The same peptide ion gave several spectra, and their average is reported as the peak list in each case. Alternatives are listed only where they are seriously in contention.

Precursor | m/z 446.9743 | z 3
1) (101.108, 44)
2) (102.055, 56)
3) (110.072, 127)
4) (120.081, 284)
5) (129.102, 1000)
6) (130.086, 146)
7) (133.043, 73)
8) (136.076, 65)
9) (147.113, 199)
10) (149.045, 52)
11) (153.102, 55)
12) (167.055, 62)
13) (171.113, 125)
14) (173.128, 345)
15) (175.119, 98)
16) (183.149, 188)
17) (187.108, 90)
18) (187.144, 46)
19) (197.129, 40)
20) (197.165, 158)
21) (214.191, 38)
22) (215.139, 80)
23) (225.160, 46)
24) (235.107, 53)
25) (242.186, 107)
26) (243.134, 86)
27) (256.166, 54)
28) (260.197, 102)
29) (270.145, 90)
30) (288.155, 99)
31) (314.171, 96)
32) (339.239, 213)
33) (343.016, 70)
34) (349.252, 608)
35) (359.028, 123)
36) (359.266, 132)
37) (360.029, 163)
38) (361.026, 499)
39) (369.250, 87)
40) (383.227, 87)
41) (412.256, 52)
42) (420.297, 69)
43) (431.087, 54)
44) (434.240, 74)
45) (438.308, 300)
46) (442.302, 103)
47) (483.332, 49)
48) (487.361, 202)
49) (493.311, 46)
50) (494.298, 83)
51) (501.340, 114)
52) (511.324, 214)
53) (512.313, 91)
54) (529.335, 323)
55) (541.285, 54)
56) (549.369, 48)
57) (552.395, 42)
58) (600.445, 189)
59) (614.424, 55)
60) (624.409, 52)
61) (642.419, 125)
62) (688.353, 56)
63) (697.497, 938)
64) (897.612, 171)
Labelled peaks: y1 +K (147.113); y2 +L (260.197); y3 +V (359.266); y4 +K (487.361); y5 +L (600.445); y6 +P (697.497); y6++ (349.252); y8 +SI (897.612); y10++ +TV (549.369); b2 +KI (242.186); b4 +TV (442.302); b5 +S (529.335); b6 +I (642.419); y1-H2O (129.102); y1-NH3 (130.086); b2-NH3 (225.160); b5-H2O (511.324); b5-NH3 (512.313); b5-H2O++ (256.166); b6-H2O (624.409); a1 (101.108); a2 (214.191); a5 (501.340); a6 (614.424); internal VS (187.108); internal IT-CO (187.144); internal IT-H2O (197.129); internal IT (215.139); internal TVS-H2O (270.145); internal TVS (288.155); internal PLK (339.239); internal PLKV (438.308)
Suggested sequence: KITVSIPLKVLK (confidence 99%)
Mods: none; Monoisotopic mass: 1337.9010 Da; Share of listed intensity explained: 63%; Backbone bonds with an ion: 9 of 11; From protein: Met repressor (metJ, P0A8U6); Protein positions: 24-35; Order taken from the database: K1-I2, T3-V4

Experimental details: The biological material was derived from Escherichia coli. The method of fragmentation was HCD.